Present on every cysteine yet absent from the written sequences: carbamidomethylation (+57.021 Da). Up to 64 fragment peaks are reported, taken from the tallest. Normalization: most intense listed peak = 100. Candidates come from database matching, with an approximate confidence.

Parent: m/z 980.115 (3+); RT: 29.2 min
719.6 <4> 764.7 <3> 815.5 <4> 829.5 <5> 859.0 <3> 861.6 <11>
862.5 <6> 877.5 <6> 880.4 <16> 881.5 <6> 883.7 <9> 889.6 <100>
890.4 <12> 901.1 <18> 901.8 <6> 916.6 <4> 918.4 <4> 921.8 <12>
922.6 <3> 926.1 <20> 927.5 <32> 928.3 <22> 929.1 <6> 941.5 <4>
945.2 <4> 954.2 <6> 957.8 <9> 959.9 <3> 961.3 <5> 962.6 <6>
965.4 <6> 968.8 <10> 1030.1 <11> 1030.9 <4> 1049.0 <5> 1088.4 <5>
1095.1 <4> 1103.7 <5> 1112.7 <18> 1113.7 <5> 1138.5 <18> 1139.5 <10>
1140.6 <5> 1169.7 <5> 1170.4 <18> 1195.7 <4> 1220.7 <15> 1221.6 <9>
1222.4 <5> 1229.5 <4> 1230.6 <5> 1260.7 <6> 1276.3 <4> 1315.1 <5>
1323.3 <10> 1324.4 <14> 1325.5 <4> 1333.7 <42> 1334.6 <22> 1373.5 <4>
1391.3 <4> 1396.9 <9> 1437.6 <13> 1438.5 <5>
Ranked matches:
#1 GTNPETDEEDERKPSDEEPFSALAFK, 0.99
Theoretical neutral mass: 2937.3152 Da | Intensity explained: 58% | Bond coverage: 14 of 25 | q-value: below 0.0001 | Precursor neutral mass: 2937.323 Da
Fragment annotation:
861.6,y15++
880.4,y8
881.5,y8 isotope
889.6,y23+++
901.1,b16++
926.1,y16++
927.5,y24+++
965.4,b17++
1030.1,b18++
1088.4,b10
1112.7,y19++
1138.5,y10
1139.5,y10 isotope
1170.4,y20++
1220.7,y21++
1323.3,b24++
1333.7,y23++
1373.5,b12
1396.9,b25++
1437.6,y13
1438.5,y13 isotope

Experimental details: The sample is from Eubacterium limosum. Conditions of this sample: strain: ATCC 8486; genome: CP019962.1; material: cells; treatment: gamma-butyrobetaine as growth substrate; dose: 50 mM; medium: defined anaerobic low salt medium. Proteins were digested with trypsin. The experiment used Orbitrap Fusion as its mass spectrometer. Expect fragment mass errors of up to 0.5 m/z.